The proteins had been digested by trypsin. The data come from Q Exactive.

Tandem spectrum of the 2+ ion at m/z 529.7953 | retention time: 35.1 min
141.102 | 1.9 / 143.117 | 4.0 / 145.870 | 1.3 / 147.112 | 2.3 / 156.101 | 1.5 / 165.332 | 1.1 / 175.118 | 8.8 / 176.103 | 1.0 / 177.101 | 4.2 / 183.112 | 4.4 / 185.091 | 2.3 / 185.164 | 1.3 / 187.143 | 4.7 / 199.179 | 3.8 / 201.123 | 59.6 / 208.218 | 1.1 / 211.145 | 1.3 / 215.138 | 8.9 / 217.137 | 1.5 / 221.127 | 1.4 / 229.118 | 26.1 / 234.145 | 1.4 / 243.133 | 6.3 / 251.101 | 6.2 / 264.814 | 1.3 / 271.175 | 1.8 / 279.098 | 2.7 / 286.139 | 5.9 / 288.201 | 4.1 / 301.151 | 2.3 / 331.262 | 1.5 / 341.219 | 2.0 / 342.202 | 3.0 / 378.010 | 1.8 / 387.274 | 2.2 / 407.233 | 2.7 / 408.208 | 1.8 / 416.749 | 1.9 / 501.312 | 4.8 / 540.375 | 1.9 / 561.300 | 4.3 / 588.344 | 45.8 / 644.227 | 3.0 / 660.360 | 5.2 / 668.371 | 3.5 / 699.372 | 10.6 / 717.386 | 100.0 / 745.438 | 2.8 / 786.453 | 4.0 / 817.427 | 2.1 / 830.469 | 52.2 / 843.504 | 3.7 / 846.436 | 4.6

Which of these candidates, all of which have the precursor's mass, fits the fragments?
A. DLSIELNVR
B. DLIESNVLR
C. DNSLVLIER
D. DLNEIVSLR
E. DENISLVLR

Final answer: B, DLIESNVLR. Tally of matched b and y ions: 4 for A, 9 for B, 1 for C, 4 for D and 3 for E.

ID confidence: almost certain, 99%
Ions assigned:
175.118 → y1 +R
288.201 → y2 +L
387.274 → y3 +V
501.312 → y4 +N
588.344 → y5 +S
717.386 → y6 +E
830.469 → y7 +I
229.118 → b2 +DL
342.202 → b3 +I
271.175 → y2-NH3
699.372 → y6-H2O
201.123 → a2
215.138 → int(IE-CO)
243.133 → int(IE)
301.151 → int(SNV)